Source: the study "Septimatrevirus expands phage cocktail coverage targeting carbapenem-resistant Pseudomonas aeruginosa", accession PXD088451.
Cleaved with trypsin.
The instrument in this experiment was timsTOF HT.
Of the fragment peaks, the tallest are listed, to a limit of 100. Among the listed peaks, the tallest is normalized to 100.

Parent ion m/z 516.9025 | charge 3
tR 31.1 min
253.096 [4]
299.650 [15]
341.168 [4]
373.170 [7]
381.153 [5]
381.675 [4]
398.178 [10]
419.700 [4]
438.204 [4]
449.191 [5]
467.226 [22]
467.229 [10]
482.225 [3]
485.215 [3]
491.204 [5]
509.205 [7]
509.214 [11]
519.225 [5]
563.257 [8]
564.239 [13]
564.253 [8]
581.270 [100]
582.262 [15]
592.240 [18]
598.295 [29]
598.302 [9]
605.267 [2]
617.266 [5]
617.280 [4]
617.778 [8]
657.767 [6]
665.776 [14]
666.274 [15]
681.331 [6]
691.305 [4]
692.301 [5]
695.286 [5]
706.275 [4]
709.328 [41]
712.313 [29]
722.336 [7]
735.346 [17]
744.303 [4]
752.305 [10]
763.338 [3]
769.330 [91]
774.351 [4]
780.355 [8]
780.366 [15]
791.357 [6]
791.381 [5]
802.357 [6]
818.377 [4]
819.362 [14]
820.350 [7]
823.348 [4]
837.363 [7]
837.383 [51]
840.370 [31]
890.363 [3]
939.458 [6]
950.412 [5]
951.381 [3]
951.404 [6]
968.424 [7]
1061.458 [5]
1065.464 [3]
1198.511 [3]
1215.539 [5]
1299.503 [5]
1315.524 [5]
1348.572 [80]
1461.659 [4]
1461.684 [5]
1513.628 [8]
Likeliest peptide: SIDHQQAGMNYER, high
Elemental formula: C63H97N21O23S; Precursor error: +4.5 ppm; Bonds covered: 9 of 12; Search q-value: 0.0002; Precursor neutral mass: 1547.686 Da; Stretches of unproven order: H4-Q5, Y11-R13
Marked peaks: 467.226 = y3; 712.313 = y5; 769.330 = y6; 840.370 = y7; 617.280 = y10(2+); 1348.572 = y11; 1461.659 = y12; 581.270 = b5; 709.328 = b6; 780.366 = b7; 837.383 = b8; 968.424 = b9; 695.286 = y5-NH3; 752.305 = y6-NH3; 823.348 = y7-NH3; 1215.539 = y10-H2O; 666.274 = y11-NH3(2+); 563.257 = b5-H2O; 564.239 = b5-NH3; 692.301 = b6-NH3; 763.338 = b7-NH3; 950.412 = b9-H2O; 951.404 = b9-NH3; 681.331 = a6; 253.096 = DH internal; 381.153 = DHQ internal; 509.214 = DHQQ internal